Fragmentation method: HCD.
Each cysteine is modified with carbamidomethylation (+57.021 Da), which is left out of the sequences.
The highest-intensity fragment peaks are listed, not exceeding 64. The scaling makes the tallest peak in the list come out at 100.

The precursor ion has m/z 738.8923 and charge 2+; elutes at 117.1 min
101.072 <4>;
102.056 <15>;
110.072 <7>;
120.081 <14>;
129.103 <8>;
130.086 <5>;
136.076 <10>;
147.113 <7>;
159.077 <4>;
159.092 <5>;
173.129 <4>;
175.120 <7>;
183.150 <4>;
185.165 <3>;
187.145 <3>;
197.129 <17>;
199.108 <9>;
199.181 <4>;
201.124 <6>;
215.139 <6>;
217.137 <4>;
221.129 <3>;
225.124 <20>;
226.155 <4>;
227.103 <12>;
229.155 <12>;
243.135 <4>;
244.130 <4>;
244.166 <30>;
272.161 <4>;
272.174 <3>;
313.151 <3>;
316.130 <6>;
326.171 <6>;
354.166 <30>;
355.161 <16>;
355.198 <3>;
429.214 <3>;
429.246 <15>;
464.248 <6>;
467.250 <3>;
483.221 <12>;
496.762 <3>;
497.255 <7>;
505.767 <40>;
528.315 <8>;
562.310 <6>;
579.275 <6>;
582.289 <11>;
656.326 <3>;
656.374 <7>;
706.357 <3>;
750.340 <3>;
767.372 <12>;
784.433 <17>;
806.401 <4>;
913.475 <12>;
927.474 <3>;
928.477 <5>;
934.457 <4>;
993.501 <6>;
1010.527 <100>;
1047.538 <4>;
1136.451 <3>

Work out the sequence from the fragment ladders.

Precursor (2+) at m/z 738.8923: neutral mass 1475.770 Da.

The y series goes from the C-terminus, and its starting value is water plus a proton (19.018):
y1 147.113: +128.095 = K
y2 244.166: +97.053 = P
y4 429.246: +185.080 = tentatively A + N, or G + Q, order unknown
y5 528.315: +99.069 = V
y6 656.374: +128.059 = Q
y7 784.433: +128.059 = Q
y8 913.475: +129.042 = E
y9 1010.527: +97.052 = P
Difference between MH+ and the last y ion: 466.25 = an open gap

b ladder, starting at 1.007 for a proton, read from the N-terminus:
b ion 225.124: +224.117 = an open gap
b ion 354.166: +129.042 = E
b ion 467.250: +113.084 = L/I

The steps fix {224.117}ELPEQQV{185.080}PK, where a mass stands for residues that they leave open. Read L as L or I.

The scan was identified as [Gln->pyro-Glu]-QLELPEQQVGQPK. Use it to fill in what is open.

[Gln->pyro-Glu]-QL weighs 224.116, for the gap of 224.117.
GQ weighs 185.080, for the gap of 185.080.
Whole peptide: calculated 1475.762 Da, measured 1475.770.

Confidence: 99%
Marked peaks: 147.113 [y1], 244.166 [y2], 429.246 [y4], 528.315 [y5], 656.374 [y6], 784.433 [y7], 913.475 [y8], 1010.527 [y9], 505.767 [y9++], 562.310 [y10++], 225.124 [b2], 354.166 [b3], 467.250 [b4], 129.103 [y1-H2O], 130.086 [y1-NH3], 226.155 [y2-H2O], 355.198 [y3-NH3], 993.501 [y9-NH3], 496.762 [y9-H2O++], 497.255 [y9-NH3++], 197.129 [a2], 326.171 [a3], 199.108 [int PE-CO], 215.139 [int LE-CO], 227.103 [int PE], 243.135 [int LE], 355.161 [int PEQ], 483.221 [int PEQQ], 582.289 [int PEQQV], 101.072 [imm Q], 102.056 [imm E]